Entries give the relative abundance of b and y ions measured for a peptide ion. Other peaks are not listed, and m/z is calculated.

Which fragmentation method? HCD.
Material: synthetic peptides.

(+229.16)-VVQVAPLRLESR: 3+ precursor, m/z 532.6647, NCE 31
175.119 -- 110 y1
262.151 -- 719 y2
329.239 -- 80 b1
428.307 -- 70 b2
435.761 -- 40 y7 2+
471.280 -- 20 y8 2+
504.278 -- 50 y4
520.814 -- 20 y9 2+
546.858 -- 60 b8 2+
556.366 -- 280 b3
584.844 -- 40 y10 2+
603.400 -- 20 b9 2+
634.378 -- 160 y11 2+
655.434 -- 190 b4
667.922 -- 999 b10 2+
711.438 -- 110 b11 2+
726.471 -- 120 b5
870.516 -- 30 y7

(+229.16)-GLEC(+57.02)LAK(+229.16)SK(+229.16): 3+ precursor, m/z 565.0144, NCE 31
287.192 -- 59 b1
376.276 -- 999 y1
400.276 -- 176 b2
410.786 -- 235 y3 2+
446.305 -- 176 y4 2+
463.308 -- 235 y2
502.847 -- 59 y5 2+
529.318 -- 470 b3
582.862 -- 529 y6 2+
615.868 -- 529 b7 2+
647.384 -- 294 y7 2+
659.384 -- 235 b8 2+
689.349 -- 176 b4
703.926 -- 118 y8 2+
802.433 -- 118 b5
873.470 -- 118 b6
891.603 -- 118 y4

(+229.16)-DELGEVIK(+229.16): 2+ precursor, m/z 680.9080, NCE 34
345.197 -- 649 b1
376.276 -- 999 y1
474.240 -- 699 b2
489.360 -- 450 y2
587.324 -- 330 b3
588.428 -- 300 y3
644.345 -- 150 b4
717.471 -- 100 y4
773.388 -- 509 b5
872.456 -- 360 b6
887.576 -- 190 y6
985.540 -- 200 b7
1016.619 -- 140 y7

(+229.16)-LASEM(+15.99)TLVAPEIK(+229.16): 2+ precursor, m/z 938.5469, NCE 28
343.254 -- 290 b1
376.276 -- 430 y1
414.291 -- 260 b2
489.360 -- 280 y2
501.323 -- 110 b3
618.402 -- 30 y3
630.366 -- 220 b4
715.455 -- 999 y4
777.401 -- 80 b5
786.492 -- 739 y5
878.449 -- 110 b6
885.561 -- 310 y6
991.533 -- 180 b7
998.645 -- 140 y7
1090.602 -- 250 b8
1099.692 -- 80 y8
1161.639 -- 250 b9
1246.728 -- 40 y9
1375.770 -- 10 y10
1387.734 -- 40 b11
1462.802 -- 30 y11
1500.818 -- 20 b12
1533.840 -- 30 y12

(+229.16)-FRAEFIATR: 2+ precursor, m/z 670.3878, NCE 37
175.119 -- 999 y1
276.167 -- 90 y2
347.204 -- 90 y3
367.213 -- 160 b4 2+
377.239 -- 110 b1
440.748 -- 170 b5 2+
460.288 -- 60 y4
482.272 -- 40 y8 2+
497.290 -- 230 b6 2+
532.808 -- 260 b7 2+
533.340 -- 170 b2
583.332 -- 210 b8 2+
604.377 -- 40 b3
607.356 -- 290 y5
733.419 -- 220 b4
736.399 -- 100 y6
807.436 -- 430 y7
880.488 -- 240 b5
963.537 -- 60 y8
993.572 -- 210 b6
1064.609 -- 220 b7

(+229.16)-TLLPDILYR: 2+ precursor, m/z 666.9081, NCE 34
175.119 -- 400 y1
331.218 -- 200 b1
444.302 -- 333 b2
557.386 -- 533 b3
564.350 -- 999 y4
769.466 -- 733 b5
776.430 -- 266 y6
882.550 -- 200 b6
889.514 -- 67 y7
995.634 -- 133 b7
1002.598 -- 133 y8
1158.697 -- 67 b8

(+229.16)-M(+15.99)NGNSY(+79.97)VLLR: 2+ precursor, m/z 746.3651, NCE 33
175.119 -- 999 y1
288.203 -- 230 y2
377.206 -- 160 b1
401.287 -- 130 y3
491.249 -- 100 b2
500.355 -- 50 y4
662.313 -- 140 b4
830.417 -- 80 y6
944.460 -- 50 y7
992.375 -- 110 b6
1001.482 -- 130 y8
1091.443 -- 120 b7
1115.525 -- 230 y9
1204.527 -- 140 b8
1317.611 -- 160 b9

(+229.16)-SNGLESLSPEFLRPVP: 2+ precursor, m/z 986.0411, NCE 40
116.071 -- 110 y1
317.202 -- 430 b1
431.245 -- 460 b2
468.293 -- 150 y4
488.267 -- 669 b3
601.351 -- 539 b4
728.445 -- 509 y6
730.393 -- 929 b5
817.425 -- 999 b6
830.449 -- 190 b13 2+
930.509 -- 699 b7
954.541 -- 420 y8
1017.541 -- 999 b8
1041.573 -- 290 y9
1241.689 -- 460 y11
1243.637 -- 180 b10
1370.731 -- 230 y12

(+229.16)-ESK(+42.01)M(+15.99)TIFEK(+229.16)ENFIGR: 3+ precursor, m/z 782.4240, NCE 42
175.119 -- 919 y1
232.140 -- 360 y2
308.679 -- 70 b3 2+
345.224 -- 190 y3
359.213 -- 999 b1
382.197 -- 40 b4 2+
432.720 -- 30 b5 2+
446.245 -- 539 b2
492.293 -- 210 y4
546.822 -- 310 y7 2+
606.336 -- 529 y5
611.343 -- 60 y8 2+
616.350 -- 759 b3
684.877 -- 150 y9 2+
735.378 -- 160 y6
741.419 -- 539 y10 2+
791.943 -- 90 y11 2+
864.433 -- 50 b5
1092.636 -- 110 y7
1221.679 -- 110 y8
1368.747 -- 140 y9
1481.831 -- 80 y10

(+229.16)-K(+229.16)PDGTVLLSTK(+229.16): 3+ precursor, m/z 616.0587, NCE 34
294.218 -- 160 b1 2+
376.276 -- 150 y1
400.258 -- 889 b3 2+
428.768 -- 50 b4 2+
477.323 -- 210 y2
479.292 -- 340 b5 2+
528.826 -- 779 b6 2+
564.355 -- 699 y3
585.368 -- 999 b7 2+
587.428 -- 140 b1
630.374 -- 30 y10 2+
641.910 -- 390 b8 2+
677.440 -- 430 y4
685.426 -- 110 b9 2+
735.950 -- 20 b10 2+
790.524 -- 230 y5
799.508 -- 30 b3
889.592 -- 40 y6
957.577 -- 40 b5
1047.661 -- 140 y8
1056.645 -- 40 b6
1169.729 -- 20 b7
1259.741 -- 40 y10
1282.813 -- 10 b8

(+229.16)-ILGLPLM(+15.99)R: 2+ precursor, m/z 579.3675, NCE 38
175.119 -- 539 y1
343.254 -- 519 b1
456.338 -- 230 b2
513.360 -- 370 b3
532.291 -- 50 y4
626.444 -- 999 b4
702.397 -- 70 y6
723.497 -- 40 b5
815.481 -- 80 y7
836.581 -- 220 b6
983.616 -- 30 b7